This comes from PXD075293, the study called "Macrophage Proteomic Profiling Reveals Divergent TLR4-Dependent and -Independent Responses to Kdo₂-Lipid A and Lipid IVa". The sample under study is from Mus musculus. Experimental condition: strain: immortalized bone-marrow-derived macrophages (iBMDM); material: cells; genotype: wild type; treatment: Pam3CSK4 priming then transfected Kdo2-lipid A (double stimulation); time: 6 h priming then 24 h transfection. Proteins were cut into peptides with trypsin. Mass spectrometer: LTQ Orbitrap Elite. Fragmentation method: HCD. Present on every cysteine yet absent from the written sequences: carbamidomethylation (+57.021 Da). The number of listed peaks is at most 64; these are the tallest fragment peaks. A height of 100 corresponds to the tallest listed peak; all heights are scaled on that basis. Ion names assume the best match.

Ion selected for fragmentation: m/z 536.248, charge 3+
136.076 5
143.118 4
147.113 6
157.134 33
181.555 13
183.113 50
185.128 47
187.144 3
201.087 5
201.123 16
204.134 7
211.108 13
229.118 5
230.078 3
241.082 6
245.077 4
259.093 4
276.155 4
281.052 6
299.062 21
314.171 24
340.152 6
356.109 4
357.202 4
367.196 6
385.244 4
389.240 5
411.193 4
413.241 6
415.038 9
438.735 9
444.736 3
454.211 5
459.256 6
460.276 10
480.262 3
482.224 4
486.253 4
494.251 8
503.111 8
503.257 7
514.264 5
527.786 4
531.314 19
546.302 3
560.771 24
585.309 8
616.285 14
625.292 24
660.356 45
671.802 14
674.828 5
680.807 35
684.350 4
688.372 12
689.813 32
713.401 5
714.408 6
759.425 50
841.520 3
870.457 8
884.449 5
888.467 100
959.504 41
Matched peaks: none made
Peptide: unknown
Precursor neutral mass: 1605.722 Da